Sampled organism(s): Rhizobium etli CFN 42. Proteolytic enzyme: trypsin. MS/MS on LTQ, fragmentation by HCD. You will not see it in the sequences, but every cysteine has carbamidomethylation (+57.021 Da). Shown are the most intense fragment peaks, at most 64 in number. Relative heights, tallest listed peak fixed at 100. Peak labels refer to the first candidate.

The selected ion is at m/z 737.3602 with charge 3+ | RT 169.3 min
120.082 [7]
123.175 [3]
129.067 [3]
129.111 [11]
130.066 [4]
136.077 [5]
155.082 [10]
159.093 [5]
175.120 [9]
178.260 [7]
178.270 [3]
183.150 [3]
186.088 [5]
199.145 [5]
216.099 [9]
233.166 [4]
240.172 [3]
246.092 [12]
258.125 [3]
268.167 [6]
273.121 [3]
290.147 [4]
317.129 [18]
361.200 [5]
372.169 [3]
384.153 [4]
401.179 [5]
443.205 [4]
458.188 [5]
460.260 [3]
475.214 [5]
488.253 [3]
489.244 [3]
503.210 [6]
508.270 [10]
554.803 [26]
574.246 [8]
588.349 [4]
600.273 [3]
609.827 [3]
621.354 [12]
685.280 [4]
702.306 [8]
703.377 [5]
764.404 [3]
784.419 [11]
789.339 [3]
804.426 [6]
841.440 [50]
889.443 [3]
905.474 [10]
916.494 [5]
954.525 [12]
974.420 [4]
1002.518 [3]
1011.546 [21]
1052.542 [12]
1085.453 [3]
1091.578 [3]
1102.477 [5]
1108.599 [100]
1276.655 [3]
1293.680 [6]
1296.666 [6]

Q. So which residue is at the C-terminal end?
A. R, arginine.

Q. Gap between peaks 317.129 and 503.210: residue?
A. Observed 186.081, residue mass 186.079, matched to tryptophan (W).

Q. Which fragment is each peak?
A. 175.120 = y1 +R, 361.200 = y2 +W, 508.270 = y3 +F, 621.354 = y4 +I, 784.419 = y5 +Y, 841.440 = y6 +G, 954.525 = y7 +L, 1011.546 = y8 +G, 1108.599 = y9 +P, 554.803 = y9++, 1293.680 = y11 +GQ, 246.092 = b2 +MN, 317.129 = b3 +A, 503.210 = b4 +W, 574.246 = b5 +A, 702.306 = b6 +Q, 789.339 = b7 +S, 974.420 = b9 +QG, 1102.477 = b10 +Q, 1091.578 = y9-NH3, 1276.655 = y11-NH3, 685.280 = b6-NH3, 1085.453 = b10-NH3, 475.214 = a4, 155.082 = internal PG, 186.088 = internal NA, 216.099 = internal QS, 258.125 = internal AW, 268.167 = internal PGL, 273.121 = internal SQG, 372.169 = internal NAW, 401.179 = internal QSQG, 443.205 = internal NAWA, 488.253 = internal PGLGY, 120.082 = F immonium, 136.077 = Y immonium, 159.093 = W immonium

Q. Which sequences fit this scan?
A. MNAWAQSQGQPGLGYIFWR - confident, 99%
Looks chimeric with: VVIFAGGTGNPFFTTDSAAALR [z=3] - 199.145 = b2, 588.349 = y6, 703.377 = y7, 804.426 = y8, 905.474 = y9, 916.494 = b10, 1052.542 = y10, 1296.666 = y12